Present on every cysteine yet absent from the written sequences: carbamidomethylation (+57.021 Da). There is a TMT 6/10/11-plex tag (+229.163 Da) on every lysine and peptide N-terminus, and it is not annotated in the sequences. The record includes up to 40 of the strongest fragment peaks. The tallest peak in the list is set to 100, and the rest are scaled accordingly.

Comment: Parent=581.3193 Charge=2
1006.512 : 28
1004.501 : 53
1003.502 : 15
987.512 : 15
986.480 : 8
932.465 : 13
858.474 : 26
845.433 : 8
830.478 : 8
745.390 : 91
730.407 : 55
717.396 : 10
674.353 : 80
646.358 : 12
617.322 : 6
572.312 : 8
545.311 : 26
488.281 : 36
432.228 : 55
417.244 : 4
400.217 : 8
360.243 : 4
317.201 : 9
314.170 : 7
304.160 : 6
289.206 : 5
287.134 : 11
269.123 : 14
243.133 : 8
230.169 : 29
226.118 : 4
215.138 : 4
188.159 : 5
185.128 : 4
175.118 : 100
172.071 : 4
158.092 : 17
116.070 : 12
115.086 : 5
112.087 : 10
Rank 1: SDLEALER
Chance of being right: 0.99
Elemental formula: C46[13C]4H85N12[15N]O18; Monoisotopic mass: 1160.6240 Da; Precursor mass error: +0.0 ppm; Backbone bonds with an ion: 7 of 7; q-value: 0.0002; Order not fixed by the main ion series: none
Peak annotations: 175.118 = y1, 304.160 = y2, 417.244 = y3, 488.281 = y4, 617.322 = y5, 730.407 = y6, 845.433 = y7, 317.201 = b1, 432.228 = b2, 545.311 = b3, 674.353 = b4, 745.390 = b5, 858.474 = b6, 987.512 = b7, 158.092 = y1-NH3, 287.134 = y2-NH3, 400.217 = y3-NH3, 289.206 = a1, 646.358 = a4, 717.396 = a5, 830.478 = a6, 572.312 = precursor-H2O^2, 185.128 = internal-AL, 215.138 = internal-LE-CO, 243.133 = internal-LE, 314.170 = internal-LEA, 112.087 = imm R-NH3, 230.169 = whole tag

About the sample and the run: Material from Chlamydomonas reinhardtii was analysed. The sample: method: TMT 6-plex, Q Exactive Plus. Enzyme: trypsin. The spectra were recorded with HCD fragmentation.